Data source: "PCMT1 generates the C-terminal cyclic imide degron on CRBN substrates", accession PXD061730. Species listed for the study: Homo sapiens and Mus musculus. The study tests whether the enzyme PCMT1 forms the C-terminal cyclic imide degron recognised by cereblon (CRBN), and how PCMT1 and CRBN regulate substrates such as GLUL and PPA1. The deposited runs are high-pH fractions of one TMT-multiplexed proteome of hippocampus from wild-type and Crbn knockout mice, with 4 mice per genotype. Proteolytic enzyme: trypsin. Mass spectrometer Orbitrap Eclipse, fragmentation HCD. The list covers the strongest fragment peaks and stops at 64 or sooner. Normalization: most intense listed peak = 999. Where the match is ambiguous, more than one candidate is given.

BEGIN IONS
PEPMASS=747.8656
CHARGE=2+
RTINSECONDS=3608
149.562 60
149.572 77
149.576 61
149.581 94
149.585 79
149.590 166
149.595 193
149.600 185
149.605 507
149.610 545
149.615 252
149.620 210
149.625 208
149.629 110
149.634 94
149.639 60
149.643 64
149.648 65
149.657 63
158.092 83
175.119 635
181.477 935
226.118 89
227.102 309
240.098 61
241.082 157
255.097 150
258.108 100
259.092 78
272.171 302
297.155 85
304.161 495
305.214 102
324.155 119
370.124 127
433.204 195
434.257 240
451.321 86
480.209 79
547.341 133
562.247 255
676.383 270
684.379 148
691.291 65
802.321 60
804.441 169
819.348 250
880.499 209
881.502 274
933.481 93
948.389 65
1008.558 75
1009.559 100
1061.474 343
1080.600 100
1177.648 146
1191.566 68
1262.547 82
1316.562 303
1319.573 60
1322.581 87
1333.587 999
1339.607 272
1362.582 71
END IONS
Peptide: (+304.21)-ELEQEEEER, probability 99%
Mods: a TMTpro tag on the N-terminus; Theoretical neutral mass: 1493.7170 Da; Precursor error: -0.3 ppm; Matched intensity: 29%; Cleavages seen: 8 of 8; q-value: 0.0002; Precursor neutral mass: 1493.717 Da
Peak labels:
mz,ion
158.092,y1-NH3+
175.119,y1+
304.161,y2+
305.214,whole tag
433.204,y3+
434.257,b1+
547.341,b2+
562.247,y4+
676.383,b3+
691.291,y5+
802.321,y6-NH3+
804.441,b4+
819.348,y6+
933.481,b5+
948.389,y7+
1061.474,y8+
1191.566,b7+